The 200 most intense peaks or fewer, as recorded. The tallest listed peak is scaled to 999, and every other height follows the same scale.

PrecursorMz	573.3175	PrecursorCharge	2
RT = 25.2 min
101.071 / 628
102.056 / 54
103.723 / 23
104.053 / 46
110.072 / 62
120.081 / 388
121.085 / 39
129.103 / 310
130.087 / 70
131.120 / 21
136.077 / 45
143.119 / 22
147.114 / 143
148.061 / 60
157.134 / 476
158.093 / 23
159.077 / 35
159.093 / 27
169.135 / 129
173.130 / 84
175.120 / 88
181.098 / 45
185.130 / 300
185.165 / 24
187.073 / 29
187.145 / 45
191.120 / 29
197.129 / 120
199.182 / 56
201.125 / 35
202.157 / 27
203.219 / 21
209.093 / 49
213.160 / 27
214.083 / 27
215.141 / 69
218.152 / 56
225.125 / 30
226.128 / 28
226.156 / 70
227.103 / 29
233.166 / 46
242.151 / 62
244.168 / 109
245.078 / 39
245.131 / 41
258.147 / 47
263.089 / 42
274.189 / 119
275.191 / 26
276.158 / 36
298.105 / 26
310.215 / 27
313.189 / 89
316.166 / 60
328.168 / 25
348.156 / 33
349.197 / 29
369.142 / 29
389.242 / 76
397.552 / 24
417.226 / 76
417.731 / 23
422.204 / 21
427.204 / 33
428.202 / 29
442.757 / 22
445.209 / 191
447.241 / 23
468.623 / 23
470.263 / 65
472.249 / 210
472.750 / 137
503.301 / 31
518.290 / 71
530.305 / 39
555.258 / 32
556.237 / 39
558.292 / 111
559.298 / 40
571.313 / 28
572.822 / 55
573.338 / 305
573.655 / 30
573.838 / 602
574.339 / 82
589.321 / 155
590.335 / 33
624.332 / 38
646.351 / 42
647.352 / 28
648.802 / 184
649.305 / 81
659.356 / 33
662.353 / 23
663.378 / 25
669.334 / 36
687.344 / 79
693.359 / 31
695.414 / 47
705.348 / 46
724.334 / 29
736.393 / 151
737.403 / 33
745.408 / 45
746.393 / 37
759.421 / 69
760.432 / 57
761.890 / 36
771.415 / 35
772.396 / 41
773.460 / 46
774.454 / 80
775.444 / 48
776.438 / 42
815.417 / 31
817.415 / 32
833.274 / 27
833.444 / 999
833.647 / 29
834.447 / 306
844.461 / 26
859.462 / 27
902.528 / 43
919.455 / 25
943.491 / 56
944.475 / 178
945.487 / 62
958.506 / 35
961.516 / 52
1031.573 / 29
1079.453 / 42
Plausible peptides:
1. ALQPFAEIEK - near certain, 99%
Precursor error: +6.6 ppm; Share of listed intensity explained: 53%; Bond coverage: 8 of 9; Taxon: Acididesulfobacillus acetoxydans; Observed mass: 1144.620 Da; Order not fixed by the main ion series: A1-L2
What each peak is: {"101.071": "Q immonium", "102.056": "E immonium", "120.081": "F immonium", "121.085": "F immonium+i", "129.103": "y1-H2O", "130.087": "y1-NH3", "147.114": "y1", "157.134": "a2", "185.130": "b2", "242.151": "internal-LQ", "245.131": "internal-PF", "258.147": "y2-H2O", "276.158": "y2", "313.189": "b3", "316.166": "internal-PFA", "348.156": "internal-FAE", "389.242": "y3", "417.226": "y7²⁺", "417.731": "y7²⁺+i", "445.209": "internal-PFAE", "472.249": "y8-H2O²⁺", "472.750": "y8-H2O²⁺+i", "518.290": "y4", "558.292": "internal-PFAEI", "559.298": "internal-PFAEI+i", "571.313": "y5-H2O", "589.321": "y5", "687.344": "internal-PFAEIE", "736.393": "y6", "737.403": "y6+i", "833.444": "y7", "834.447": "y7+i", "943.491": "y8-H2O", "944.475": "y8-NH3", "961.516": "y8"}

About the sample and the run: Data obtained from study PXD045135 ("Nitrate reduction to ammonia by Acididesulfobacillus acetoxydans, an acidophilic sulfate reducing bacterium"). Species of origin: Acididesulfobacillus acetoxydans. Experimental condition: strain: DSM 29876; material: cells; medium: anoxic basal medium with glycerol and yeast extract; time: mid-exponential phase; treatment: nitrate as electron acceptor (20 mM nitrate). Protein digestion was performed with trypsin. Instrument used: Orbitrap Exploris 480. Fragmentation used: HCD.